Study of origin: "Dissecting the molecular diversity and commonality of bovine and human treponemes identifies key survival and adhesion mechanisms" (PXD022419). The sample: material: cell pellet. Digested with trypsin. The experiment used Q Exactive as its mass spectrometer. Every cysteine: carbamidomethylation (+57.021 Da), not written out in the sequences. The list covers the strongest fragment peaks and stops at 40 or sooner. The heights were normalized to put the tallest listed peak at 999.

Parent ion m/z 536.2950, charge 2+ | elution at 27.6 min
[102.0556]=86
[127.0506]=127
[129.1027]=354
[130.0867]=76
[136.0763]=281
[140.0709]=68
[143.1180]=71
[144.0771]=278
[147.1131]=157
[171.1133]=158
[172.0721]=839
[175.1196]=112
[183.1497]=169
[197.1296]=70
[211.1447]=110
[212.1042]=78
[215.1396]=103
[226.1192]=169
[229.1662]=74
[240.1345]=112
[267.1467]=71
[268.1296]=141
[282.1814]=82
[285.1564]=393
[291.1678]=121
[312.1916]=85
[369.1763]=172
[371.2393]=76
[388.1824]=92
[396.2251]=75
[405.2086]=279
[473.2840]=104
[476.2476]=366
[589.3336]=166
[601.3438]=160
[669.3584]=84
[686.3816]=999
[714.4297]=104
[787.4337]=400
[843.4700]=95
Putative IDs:
1) NGITPLANGSK: high
Modifications: none
Formula: C45H78N14O16
Calculated monoisotopic mass: 1070.5720 Da
Explained intensity: 78%
Cleavages seen: 8 of 10
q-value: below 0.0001
Measured neutral mass: 1070.575 Da
Residues whose order the peaks leave open: N1-G2, G9-S10
Fragment assignments: y1-H2O = 129.1027, y1-NH3 = 130.0867, int. GI-CO = 143.1180, a2 = 144.0771, y1 = 147.1131, int. GI = 171.1133, b2 = 172.0721, int. PL-CO = 183.1497, int. IT-H2O = 197.1296, int. PL = 211.1447, int. IT = 215.1396, b3-H2O = 267.1467, b3-NH3 = 268.1296, int. PLA = 282.1814, b3 = 285.1564, y3 = 291.1678, int. ITP = 312.1916, b4-NH3 = 369.1763, y4-NH3 = 388.1824, int. PLAN = 396.2251, y4 = 405.2086, y5 = 476.2476, y6 = 589.3336, y7-NH3 = 669.3584, y7 = 686.3816, y8 = 787.4337